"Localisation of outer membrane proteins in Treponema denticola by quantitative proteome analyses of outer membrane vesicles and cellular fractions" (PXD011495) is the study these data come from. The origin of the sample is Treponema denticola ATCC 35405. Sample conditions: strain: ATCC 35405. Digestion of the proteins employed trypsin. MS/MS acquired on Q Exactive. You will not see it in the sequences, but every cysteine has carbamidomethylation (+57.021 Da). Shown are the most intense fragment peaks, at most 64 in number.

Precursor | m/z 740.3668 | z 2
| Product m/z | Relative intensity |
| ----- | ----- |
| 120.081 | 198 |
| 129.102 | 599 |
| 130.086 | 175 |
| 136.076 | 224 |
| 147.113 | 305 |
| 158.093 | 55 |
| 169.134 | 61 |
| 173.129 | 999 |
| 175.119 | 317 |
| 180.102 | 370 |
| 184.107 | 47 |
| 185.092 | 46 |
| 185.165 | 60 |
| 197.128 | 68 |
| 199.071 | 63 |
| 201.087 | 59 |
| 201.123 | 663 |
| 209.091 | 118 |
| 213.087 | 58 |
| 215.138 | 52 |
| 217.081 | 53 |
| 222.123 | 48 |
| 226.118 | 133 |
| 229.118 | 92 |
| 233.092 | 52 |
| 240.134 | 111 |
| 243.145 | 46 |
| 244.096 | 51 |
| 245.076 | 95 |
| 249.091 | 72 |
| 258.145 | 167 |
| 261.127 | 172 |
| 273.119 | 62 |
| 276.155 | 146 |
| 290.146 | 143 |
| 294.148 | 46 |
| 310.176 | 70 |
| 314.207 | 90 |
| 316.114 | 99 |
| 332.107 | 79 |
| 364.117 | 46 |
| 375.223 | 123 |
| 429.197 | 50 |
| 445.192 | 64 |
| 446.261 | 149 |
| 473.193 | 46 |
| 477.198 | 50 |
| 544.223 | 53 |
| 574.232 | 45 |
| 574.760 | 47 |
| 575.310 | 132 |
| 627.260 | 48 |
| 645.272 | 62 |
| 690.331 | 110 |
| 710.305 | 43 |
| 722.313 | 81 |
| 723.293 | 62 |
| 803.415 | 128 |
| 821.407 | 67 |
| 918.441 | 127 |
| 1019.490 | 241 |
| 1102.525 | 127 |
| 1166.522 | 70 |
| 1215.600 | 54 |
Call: TVIM[+15.9949]TDLDEAVEK (99%)
Modified residues: oxidation on M4
Molecular formula: C62H106N14O25S
Monoisotopic mass: 1478.7174 Da
Error: +1.1 ppm
Explained intensity: 63%
Backbone bonds with an ion: 11 of 12
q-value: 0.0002
Species: Treponema denticola
Measured neutral mass: 1478.719 Da
Residues the ladder does not order: T1-V2
Explained peaks: {"a2": 173.129, "b2": 201.123, "y1-H2O": 129.102, "y1": 147.113, "y9": 1019.490, "y1-NH3": 130.086, "IM[+15.9949] internal": 261.127, "y2-H2O": 258.145, "y4": 446.261, "y2": 276.155, "y5": 575.310, "y7": 803.415, "y10-CH4SO": 1102.525, "y8": 918.441, "y3": 375.223, "y6": 690.331, "DEA internal": 316.114, "DE internal": 245.076, "DL internal": 229.118, "b3": 314.207, "M[+15.9949]T internal": 249.091, "y10": 1166.522, "TDLD internal": 445.192, "TD-H2O internal": 199.071, "EA internal": 201.087, "TD internal": 217.081, "IM[+15.9949]TD internal": 477.198, "LDEA internal": 429.197, "y10-H2O++": 574.760, "M[+15.9949]TD internal": 364.117}